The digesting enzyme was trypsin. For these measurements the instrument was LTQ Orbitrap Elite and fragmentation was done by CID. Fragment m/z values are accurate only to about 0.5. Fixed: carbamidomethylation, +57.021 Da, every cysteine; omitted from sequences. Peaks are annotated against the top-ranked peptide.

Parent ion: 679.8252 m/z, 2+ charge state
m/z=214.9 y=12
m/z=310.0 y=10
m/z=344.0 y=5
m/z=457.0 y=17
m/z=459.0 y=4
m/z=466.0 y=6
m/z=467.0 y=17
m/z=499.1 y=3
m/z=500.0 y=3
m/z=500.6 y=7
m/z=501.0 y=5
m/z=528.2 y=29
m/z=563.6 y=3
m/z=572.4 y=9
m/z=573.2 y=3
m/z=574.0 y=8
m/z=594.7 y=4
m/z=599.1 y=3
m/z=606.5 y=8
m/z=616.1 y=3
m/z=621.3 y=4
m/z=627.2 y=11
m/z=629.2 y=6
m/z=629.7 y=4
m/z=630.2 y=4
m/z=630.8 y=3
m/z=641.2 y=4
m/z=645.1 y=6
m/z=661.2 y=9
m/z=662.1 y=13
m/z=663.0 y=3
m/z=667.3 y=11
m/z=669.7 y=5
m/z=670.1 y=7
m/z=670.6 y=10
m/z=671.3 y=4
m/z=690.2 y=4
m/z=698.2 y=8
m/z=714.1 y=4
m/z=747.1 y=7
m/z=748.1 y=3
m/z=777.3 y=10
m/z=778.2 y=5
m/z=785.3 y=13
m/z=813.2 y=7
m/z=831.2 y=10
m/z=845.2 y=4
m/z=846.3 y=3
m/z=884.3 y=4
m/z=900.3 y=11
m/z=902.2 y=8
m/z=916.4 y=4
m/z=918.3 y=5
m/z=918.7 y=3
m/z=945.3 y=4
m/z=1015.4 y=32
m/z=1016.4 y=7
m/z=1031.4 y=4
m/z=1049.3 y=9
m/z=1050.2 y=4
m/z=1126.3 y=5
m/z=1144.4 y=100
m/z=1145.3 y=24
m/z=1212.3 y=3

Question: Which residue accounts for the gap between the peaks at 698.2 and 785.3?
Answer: The interval measures 87.1 and matches serine (S), residue mass 87.0.

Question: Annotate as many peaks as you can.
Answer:
| m/z | ion |
|---|---|
| 214.9 | b2+ |
| 310.0 | y2+ |
| 344.0 | b3+ |
| 457.0 | y3+ |
| 459.0 | b4+ |
| 528.2 | y4+ |
| 574.0 | b5+ |
| 627.2 | y5+ |
| 629.2 | y11++ |
| 661.2 | b6+ |
| 670.6 | precursor-H2O++ |
| 698.2 | y6+ |
| 714.1 | b7-H2O+ |
| 785.3 | y7+ |
| 813.2 | b8-H2O+ |
| 831.2 | b8+ |
| 884.3 | b9-H2O+ |
| 900.3 | y8+ |
| 902.2 | b9+ |
| 1015.4 | y9+ |
| 1016.4 | y9+ isotope |
| 1031.4 | b10-H2O+ |
| 1049.3 | b10+ |
| 1050.2 | b10+ isotope |
| 1126.3 | y10-H2O+ |
| 1144.4 | y10+ |
| 1145.3 | y10+ isotope |
| 1212.3 | b11+ |

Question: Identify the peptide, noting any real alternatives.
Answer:
  TLEDDSAVAFYK [99%]

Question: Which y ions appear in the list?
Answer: y2, y3, y4, y5, y6, y7, y8, y9, y10 and y11.